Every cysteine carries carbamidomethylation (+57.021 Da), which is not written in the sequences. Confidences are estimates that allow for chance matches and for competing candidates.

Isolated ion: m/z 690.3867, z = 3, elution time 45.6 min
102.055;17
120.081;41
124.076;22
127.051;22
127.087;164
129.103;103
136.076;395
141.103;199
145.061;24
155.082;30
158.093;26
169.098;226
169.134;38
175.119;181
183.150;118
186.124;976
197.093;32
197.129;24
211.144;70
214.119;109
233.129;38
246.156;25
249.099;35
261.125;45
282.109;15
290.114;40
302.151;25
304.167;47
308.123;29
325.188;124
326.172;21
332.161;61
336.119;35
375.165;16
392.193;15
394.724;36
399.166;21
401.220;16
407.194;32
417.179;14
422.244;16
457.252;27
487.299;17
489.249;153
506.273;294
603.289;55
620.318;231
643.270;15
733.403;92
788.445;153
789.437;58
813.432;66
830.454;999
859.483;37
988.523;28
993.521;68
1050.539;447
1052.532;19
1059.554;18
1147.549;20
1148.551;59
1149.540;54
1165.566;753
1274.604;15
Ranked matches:
1. KLDKTPVEVAEAPGFVVNR	90%
Elemental formula: C93H153N25O28; Intensity explained: 9%; Precursor neutral mass: 2068.138 Da
Annotated peaks: 175.119: y1+; 487.299: y4+; 788.445: y7+; 394.724: y7++; 859.483: y8+; 988.523: y9+; 1059.554: y10+; 158.093: y1-NH3+; 733.403: y14-H2O++; 102.055: E immonium; 120.081: F immonium

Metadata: Sample details: material: cell pellet. Digestion of the proteins employed trypsin. MS/MS acquired on Q Exactive.